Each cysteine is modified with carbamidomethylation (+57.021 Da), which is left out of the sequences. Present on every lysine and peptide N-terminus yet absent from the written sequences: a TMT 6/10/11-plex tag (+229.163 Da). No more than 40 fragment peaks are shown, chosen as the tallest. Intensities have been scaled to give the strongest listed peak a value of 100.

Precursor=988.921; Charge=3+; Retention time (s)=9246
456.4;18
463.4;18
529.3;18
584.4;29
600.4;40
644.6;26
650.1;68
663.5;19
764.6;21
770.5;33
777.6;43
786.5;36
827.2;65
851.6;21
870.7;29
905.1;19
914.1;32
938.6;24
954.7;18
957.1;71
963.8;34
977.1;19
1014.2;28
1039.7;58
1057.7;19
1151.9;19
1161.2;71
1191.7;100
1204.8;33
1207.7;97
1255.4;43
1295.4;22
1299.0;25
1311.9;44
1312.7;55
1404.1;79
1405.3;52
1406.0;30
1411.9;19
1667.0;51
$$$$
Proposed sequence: LLTSPSLKPSAVSSVTSSTSLSK (99%)
Formula: C122[13C]12H233N28[15N]3O42; Calculated mass: 2963.7363 Da; Cleavages seen: 16 of 22; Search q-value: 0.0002; Source protein: Ubinuclein-1 (UBN1, Q9NPG3); Taxon: Homo sapiens; Order taken from the database: P5-K8, P9-A11, S20-L21
Annotation: 456.4 = b2, 463.4 = y2, 529.3 = a3, 644.6 = b4, 650.1 = b8²⁺, 663.5 = y4, 764.6 = y5, 777.6 = b11²⁺, 827.2 = b12²⁺, 851.6 = y6, 870.7 = b13²⁺, 905.1 = b14-H2O²⁺, 914.1 = b14²⁺, 938.6 = y7, 954.7 = b15-H2O²⁺, 963.8 = b15²⁺, 1014.2 = b16²⁺, 1039.7 = y8, 1057.7 = b17²⁺, 1151.9 = b19²⁺, 1161.2 = y19²⁺, 1204.8 = y20²⁺, 1255.4 = y21²⁺, 1295.4 = b22²⁺, 1299.0 = b8, 1311.9 = y22²⁺, 1312.7 = y11, 1411.9 = y12, 1667.0 = y15

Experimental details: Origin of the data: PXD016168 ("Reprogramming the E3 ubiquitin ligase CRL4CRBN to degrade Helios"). Sample species: Homo sapiens. Sample conditions: run type: fraction series; strain: Jurkat; material: cells; health: T-cell acute lymphoblastic leukemia cell line; time: 4 hours; tmt channels: vehicle (DMSO) x3, ALV1 1 µM, ALV2 1 µM; fraction: 18. Protein cleavage by trypsin. Acquisition: CID on Orbitrap Fusion Lumos. The fragment scans are low resolution (about ±0.5 m/z).